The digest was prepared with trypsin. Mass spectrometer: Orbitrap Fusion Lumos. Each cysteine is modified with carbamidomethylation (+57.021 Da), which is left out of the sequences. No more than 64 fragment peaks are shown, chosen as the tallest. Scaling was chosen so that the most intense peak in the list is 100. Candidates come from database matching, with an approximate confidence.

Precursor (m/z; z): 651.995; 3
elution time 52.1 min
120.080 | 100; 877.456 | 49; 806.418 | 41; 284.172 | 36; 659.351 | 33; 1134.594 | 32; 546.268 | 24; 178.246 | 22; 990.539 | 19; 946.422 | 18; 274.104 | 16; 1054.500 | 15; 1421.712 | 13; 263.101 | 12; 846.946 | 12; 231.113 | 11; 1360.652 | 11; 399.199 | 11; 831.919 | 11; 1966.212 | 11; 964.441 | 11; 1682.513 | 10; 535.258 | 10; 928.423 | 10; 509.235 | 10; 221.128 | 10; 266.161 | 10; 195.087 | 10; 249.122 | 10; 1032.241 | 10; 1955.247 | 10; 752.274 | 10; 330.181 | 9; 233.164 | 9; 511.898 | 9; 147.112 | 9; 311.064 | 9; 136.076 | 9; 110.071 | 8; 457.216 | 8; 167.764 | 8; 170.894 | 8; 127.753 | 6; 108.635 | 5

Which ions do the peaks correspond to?
y1 147.11, y2 284.17, y3 399.20, y4 546.27, y5 659.35, y5^2 330.18, y6 806.42, y7 877.46, y8 990.54, y10 1134.59, b2 263.10, b10 964.44, y2-H2O 266.16, b10-H2O 946.42, internal-N[Deamidated]GT 274.10, imm(H) 110.07, imm(F) 120.08

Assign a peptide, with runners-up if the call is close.
  FN[Deamidated]GTLGTQGSLAFLFDHK	good, 85%
  FNGTLGTQ[Deamidated]GSLAFLFDHK	speculative, 10%

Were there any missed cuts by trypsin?
There are none.

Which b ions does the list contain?
b2 and b10.

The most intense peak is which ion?
The peak at m/z 120.080 comes from imm(F), that is, the immonium ion of phenylalanine.